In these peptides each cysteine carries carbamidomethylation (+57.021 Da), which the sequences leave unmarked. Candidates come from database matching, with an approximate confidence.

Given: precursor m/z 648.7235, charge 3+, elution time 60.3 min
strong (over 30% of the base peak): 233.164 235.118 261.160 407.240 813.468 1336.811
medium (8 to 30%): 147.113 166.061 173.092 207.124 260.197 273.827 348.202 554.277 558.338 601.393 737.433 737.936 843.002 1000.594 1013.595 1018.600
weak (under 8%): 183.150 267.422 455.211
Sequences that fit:
1) LFLPHPIISLPDLEVLK, probability 99%
Modified residues: none | Calculated monoisotopic mass: 1943.1496 Da | Error: -0.5 ppm | Intensity explained: 89% | Precursor neutral mass: 1943.149 Da | Stretches of unproven order: L1-F2, L3-P4, P6-I8, P11-D12, L13-V15
Annotation:
y1 147.113
int. PH-CO 207.124
a2 233.164
int. PH 235.118
y2 260.197
b2 261.160
int. LPH 348.202
y7^2+ 407.240
int. PDLE 455.211
int. PHPII 558.338
y5 601.393
y13^2+ 737.433
y13^2+ 13C 737.936
y7 813.468
b9-H2O 1000.594
y9 1013.595
b9 1018.600
y12 1336.811

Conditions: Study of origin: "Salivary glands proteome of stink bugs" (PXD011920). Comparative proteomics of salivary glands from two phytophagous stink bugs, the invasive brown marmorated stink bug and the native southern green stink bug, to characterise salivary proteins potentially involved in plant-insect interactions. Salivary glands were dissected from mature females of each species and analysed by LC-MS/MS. For digestion, trypsin was used. MS/MS acquired on Q Exactive Plus.